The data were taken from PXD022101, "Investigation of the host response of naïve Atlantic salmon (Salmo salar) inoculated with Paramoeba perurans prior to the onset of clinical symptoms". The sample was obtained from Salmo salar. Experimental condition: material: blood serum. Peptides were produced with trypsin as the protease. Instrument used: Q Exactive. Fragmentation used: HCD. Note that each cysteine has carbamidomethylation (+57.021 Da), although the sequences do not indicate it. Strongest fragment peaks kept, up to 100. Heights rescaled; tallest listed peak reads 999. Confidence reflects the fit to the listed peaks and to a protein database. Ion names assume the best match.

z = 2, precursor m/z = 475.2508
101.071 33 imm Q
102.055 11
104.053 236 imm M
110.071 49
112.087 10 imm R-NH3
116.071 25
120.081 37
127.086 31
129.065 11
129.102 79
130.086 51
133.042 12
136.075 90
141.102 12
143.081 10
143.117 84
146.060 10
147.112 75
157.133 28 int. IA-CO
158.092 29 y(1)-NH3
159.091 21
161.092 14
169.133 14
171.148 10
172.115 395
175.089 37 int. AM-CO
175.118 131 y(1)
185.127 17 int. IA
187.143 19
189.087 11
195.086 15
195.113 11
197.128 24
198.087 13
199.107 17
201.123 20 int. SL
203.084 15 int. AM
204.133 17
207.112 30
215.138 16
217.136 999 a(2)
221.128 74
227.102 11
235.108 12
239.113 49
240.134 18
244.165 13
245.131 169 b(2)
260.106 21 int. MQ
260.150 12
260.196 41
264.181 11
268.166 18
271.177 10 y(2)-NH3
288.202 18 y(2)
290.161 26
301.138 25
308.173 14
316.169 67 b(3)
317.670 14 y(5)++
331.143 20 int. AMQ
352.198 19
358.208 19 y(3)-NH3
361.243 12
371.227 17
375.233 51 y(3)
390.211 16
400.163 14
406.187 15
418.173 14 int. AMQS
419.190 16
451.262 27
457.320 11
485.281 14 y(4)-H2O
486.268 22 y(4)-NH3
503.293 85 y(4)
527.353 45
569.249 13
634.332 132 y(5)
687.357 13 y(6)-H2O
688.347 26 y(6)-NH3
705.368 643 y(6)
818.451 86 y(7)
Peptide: MIAMQSLR
Confidence in the match: confident
Modifications: none
Molecular formula: C39H72N12O11S2
Monoisotopic mass: 948.4885 Da
Mass error: -1.5 ppm
Backbone bonds with an ion: 7 of 7
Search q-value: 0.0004
Neutral mass: 948.487 Da
Order taken from the database: none